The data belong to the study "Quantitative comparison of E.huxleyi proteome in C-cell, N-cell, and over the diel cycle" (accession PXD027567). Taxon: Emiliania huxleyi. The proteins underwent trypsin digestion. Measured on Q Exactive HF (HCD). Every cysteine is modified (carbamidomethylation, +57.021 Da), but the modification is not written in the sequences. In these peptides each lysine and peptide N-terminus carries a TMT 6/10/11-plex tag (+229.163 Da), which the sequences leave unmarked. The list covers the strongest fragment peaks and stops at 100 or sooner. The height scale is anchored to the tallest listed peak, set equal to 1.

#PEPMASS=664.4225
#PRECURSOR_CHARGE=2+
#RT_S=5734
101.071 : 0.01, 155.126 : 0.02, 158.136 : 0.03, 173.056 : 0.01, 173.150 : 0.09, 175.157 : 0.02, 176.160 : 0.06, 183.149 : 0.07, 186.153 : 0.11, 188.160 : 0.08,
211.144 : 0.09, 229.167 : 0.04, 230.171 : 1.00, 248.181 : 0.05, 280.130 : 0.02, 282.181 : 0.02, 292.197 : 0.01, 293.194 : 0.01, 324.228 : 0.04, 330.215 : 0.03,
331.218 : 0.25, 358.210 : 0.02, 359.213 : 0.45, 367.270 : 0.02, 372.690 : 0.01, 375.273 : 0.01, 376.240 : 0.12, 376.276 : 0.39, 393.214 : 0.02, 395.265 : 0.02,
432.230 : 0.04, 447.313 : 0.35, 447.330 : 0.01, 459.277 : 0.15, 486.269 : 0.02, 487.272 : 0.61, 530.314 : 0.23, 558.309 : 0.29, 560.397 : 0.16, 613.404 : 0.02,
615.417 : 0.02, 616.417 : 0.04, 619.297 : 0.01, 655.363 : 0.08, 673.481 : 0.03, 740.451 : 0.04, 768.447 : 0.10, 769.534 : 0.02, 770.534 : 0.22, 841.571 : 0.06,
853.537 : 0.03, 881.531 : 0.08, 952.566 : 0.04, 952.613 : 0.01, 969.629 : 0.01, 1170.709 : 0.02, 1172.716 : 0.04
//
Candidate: EQAPLLAK, probability 0.99
Mods: only the fixed ones
Formula: C55[13C]8H108N12[15N]2O16
Calculated monoisotopic mass: 1326.8277 Da
Precursor mass error: +2.1 ppm
Bonds covered: 7 of 7
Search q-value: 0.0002
Organism: Emiliania huxleyi
Precursor neutral mass: 1326.830 Da
Order not shown by the fragments: none
Fragment annotation: 101.071 (immonium Q); 183.149 (internal PL-CO); 211.144 (internal PL); 230.171 (intact tag); 282.181 (internal APL); 324.228 (internal PLL); 331.218 (a1); 359.213 (b1); 376.276 (y1); 395.265 (internal APLL); 447.313 (y2); 459.277 (a2); 487.272 (b2); 530.314 (a3); 558.309 (b3); 560.397 (y3); 655.363 (b4); 673.481 (y4); 740.451 (a5); 768.447 (b5); 770.534 (y5); 841.571 (y6); 853.537 (a6); 881.531 (b6); 952.566 (b7); 952.613 (y7-NH3); 969.629 (y7)